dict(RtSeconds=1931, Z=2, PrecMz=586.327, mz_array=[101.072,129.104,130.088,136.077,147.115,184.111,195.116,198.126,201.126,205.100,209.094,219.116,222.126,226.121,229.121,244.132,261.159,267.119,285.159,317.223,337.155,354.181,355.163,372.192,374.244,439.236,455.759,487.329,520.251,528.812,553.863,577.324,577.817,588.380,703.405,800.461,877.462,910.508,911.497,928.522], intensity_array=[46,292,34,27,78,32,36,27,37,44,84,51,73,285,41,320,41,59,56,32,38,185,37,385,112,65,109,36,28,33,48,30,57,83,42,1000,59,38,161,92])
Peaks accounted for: immonium Q (101.072); y1-H2O (129.104); y1-NH3 (130.088); y1 (147.115); b2-H2O (226.121); b2 (244.132); y3 (317.223); b3-H2O (354.181); b3-NH3 (355.163); b3 (372.192); y4 (374.244); y9-H2O²⁺ (455.759); y5 (487.329); y10²⁺ (528.812); precursor-H2O²⁺ (577.324); precursor-NH3²⁺ (577.817); y6 (588.380); y7 (703.405); y8 (800.461); y9-H2O (910.508); y9-NH3 (911.497); y9 (928.522)
Peptide call: DKQPDTIGGLK
How sure: 0.99
Alternative assignments: none found
Formula: C50H86N14O18; Monoisotopic mass: 1170.6245 Da; Precursor neutral mass: 1170.639 Da

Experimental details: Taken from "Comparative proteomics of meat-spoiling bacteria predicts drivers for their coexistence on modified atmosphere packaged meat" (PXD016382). The digestion used trypsin. Instrument and fragmentation method: Q Exactive HF-X, HCD.